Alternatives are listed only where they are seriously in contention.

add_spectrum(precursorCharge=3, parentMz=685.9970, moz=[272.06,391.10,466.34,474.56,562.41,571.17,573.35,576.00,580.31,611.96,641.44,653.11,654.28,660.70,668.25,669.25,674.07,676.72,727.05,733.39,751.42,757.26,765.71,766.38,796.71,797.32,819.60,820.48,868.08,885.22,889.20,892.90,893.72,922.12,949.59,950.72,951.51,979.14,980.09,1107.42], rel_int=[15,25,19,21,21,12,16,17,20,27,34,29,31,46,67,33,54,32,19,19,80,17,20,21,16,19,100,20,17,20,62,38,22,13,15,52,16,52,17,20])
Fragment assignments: 819.60: y15^2+; 751.42: y7; 889.20: b9; 979.14: y18^2+; 950.72: y17^2+; 892.90: y16^2+; 641.44: y11^2+; 654.28: y6; 653.11: y18^3+ or b12^2+; 391.10: a4; 580.31: y5-NH3; 1107.42: b10; 733.39: y13^2+ or y7-H2O; 466.34: y9-H2O^2+; 757.26: b8-H2O; 272.06: b3; 949.59: y9
Putative peptide: VGDFGDAINW[+31.9898]PTPGEIAHK
Match confidence: fairly high, 90%
Also possible: none found
Modified residues: dioxidation on W10 | Elemental formula: C92H134N24O30 | Share of listed intensity explained: 53% | Cleavages seen: 9 of 18 | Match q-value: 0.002 | Protein: La-related protein 1 (LARP1, Q6PKG0) | Location: 167-185 | Neutral mass: 2054.969 Da

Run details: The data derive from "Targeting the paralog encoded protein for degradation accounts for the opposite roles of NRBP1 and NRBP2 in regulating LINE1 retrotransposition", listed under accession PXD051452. Sample origin: Homo sapiens. The sample: strain: MCF-7; material: cells; extract: immunoprecipitate, in-gel trypsin digest. The peptides come from proteins digested with trypsin. MS2 resolution: low (0.5 m/z tolerance).